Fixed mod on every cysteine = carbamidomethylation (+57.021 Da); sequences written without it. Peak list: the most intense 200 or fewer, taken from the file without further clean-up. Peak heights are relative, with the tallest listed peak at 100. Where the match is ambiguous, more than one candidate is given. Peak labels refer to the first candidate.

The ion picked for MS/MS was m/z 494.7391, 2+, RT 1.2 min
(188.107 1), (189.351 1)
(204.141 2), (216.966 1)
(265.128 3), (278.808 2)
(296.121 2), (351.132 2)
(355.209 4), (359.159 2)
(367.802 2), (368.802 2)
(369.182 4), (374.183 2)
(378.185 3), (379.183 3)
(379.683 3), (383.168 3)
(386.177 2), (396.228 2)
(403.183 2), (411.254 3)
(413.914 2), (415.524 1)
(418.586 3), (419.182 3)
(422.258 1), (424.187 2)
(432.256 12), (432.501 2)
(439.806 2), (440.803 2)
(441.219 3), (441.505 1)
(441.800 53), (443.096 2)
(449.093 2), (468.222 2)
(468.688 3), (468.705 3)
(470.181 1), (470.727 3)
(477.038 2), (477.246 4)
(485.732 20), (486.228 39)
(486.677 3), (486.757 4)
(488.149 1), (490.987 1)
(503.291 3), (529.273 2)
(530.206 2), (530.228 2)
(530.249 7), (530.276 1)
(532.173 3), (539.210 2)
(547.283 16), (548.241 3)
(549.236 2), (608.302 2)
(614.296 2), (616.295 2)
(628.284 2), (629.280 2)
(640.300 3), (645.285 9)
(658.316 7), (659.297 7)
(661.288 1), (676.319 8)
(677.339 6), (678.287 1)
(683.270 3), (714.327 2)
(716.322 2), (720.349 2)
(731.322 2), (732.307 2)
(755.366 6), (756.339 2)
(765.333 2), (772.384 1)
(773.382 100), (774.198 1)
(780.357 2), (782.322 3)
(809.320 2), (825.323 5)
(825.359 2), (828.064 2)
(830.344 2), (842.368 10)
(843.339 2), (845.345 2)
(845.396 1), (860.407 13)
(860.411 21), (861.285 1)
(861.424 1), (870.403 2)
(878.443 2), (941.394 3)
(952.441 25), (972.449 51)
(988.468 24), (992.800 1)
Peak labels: y3 (432.26) | y4 (547.28) | y5 (676.32) | y6 (773.38) | y7 (860.41) | b7 (842.37) | y4-H2O (529.27) | y4-NH3 (530.25) | y5-H2O (658.32) | y5-NH3 (659.30) | y6-H2O (755.37) | y6-NH3 (756.34) | y6-H2O(2+) (378.19) | b3-NH3 (296.12) | b4-H2O (424.19) | b5-H2O (539.21) | b7-NH3 (825.32) | p-H2O(2+) (485.73) | p-NH3(2+) (486.23) | p (988.47)
Rank 1: QSPEDREK (almost certain, 99%)
Precursor error: +1.5 ppm | Source protein: Succinate dehydrogenase iron-sulfur subunit (CCNA_03641, A0A0H3CC40) | Residues: 157-164 | Protein's organism: Caulobacter vibrioides

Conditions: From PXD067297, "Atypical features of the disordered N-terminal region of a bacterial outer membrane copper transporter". The sample under study is from Caulobacter vibrioides NA1000. Sample conditions: strain: NA1000; medium: PYE. Digested with trypsin. Spectra from timsTOF Pro.